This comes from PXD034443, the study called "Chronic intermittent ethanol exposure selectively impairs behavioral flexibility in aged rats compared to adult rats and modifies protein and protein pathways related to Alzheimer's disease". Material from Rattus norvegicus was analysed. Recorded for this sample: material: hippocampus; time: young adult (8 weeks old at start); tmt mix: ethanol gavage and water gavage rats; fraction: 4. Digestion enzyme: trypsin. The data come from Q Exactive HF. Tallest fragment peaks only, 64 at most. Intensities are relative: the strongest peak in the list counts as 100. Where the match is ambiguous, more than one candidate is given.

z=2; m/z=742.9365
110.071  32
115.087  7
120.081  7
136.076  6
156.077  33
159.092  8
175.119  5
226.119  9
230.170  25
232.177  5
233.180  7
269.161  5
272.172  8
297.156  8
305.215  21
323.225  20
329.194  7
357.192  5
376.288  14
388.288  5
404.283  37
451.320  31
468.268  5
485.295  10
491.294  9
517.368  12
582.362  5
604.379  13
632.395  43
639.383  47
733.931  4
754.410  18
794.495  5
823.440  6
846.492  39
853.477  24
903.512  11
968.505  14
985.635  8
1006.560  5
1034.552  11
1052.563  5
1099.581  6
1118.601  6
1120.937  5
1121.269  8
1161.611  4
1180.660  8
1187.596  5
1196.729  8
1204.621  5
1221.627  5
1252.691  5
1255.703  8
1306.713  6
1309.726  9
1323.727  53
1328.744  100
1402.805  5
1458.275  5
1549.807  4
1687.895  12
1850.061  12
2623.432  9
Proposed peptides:
1. [TMTpro]-VLDVDGMK[TMTpro] 99%
Modifications: a TMTpro tag on the N-terminus and a TMTpro tag on K8
Molecular formula: C53[13C]14H115N11[15N]4O19S
Precursor mass error: +1.3 ppm
Intensity explained: 38%
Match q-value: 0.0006
Measured neutral mass: 1483.858 Da
Residues whose order the peaks leave open: none
Explained peaks: 305.215 = intact tag | 376.288 = a1 | 404.283 = b1 | 451.320 = y1 | 517.368 = b2 | 582.362 = y2 | 632.395 = b3 | 639.383 = y3 | 733.931 = p-H2O++ | 754.410 = y4 | 846.492 = b5 | 853.477 = y5 | 903.512 = b6 | 968.505 = y6 | 1006.560 = a7 | 1034.552 = b7